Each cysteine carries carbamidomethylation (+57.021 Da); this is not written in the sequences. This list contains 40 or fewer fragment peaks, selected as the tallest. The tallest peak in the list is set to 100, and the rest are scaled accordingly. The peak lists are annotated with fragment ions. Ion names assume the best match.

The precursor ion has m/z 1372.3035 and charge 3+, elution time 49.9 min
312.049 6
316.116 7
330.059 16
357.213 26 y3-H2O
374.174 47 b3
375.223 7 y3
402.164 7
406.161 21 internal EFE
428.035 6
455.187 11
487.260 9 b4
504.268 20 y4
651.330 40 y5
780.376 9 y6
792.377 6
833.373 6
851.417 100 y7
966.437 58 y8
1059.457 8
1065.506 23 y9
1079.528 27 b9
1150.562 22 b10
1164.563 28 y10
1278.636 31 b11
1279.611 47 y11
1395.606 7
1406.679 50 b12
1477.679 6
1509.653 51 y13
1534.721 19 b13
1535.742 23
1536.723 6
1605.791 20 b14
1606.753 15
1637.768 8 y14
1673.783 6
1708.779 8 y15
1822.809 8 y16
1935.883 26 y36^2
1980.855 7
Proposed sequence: LMEIAQQQHAQQQAGSAEASANNAKDDDVVDAEFEEVK
Probability: 0.45
Alternatives: LMEIAQQQHAQQQAGSADAQASNAKDDDVVDAEFEEVK - 0.35; LMEIAQQQHAQQQTAGADASANNAKDDDVVDAEFEEVK - 0.10
The fragments do not clearly separate these candidates.

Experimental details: Runs appear to be phosphoproteomic analyses (HAMMOC phosphopeptide enrichment) of Klebsiella pneumoniae and a magA-related sample. The proteins underwent trypsin digestion.